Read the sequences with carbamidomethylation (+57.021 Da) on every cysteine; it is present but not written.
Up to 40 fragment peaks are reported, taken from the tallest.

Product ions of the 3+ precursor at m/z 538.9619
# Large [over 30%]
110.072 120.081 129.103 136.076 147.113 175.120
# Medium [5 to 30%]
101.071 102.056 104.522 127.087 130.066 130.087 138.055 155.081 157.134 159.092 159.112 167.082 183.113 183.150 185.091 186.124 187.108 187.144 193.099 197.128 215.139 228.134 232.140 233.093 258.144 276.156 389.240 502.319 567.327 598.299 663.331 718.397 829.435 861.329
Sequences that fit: {"GKGPINTTQTDIIEK": 0.99}
Molecular formula: C69H119N19O25
Precursor mass error: +0.9 ppm
Intensity explained: 39%
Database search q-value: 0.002
Protein: ATP synthase subunit alpha (atpA, Q7WEM7)
Location: 117-131
Protein's organism: Bordetella bronchiseptica
Neutral mass: 1613.864 Da
Termini: one end was not made by the enzyme
Fragment annotation: 101.071 imm Q | 102.056 imm E | 129.103 y(1)-H2O | 130.066 y(2)-NH3++ | 130.087 y(1)-NH3 | 147.113 y(1) | 186.124 b(2) | 258.144 y(2)-H2O | 276.156 y(2) | 389.240 y(3) | 502.319 y(4) | 567.327 b(6) | 718.397 y(6) | 829.435 y(7)-NH3

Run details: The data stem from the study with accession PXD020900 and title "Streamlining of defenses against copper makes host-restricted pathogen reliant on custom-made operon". Source organism: Bordetella bronchiseptica. Sample conditions: material: cells; medium: Stainer-Scholte medium. Enzymatic digestion was performed using trypsin. Spectra from Q Exactive.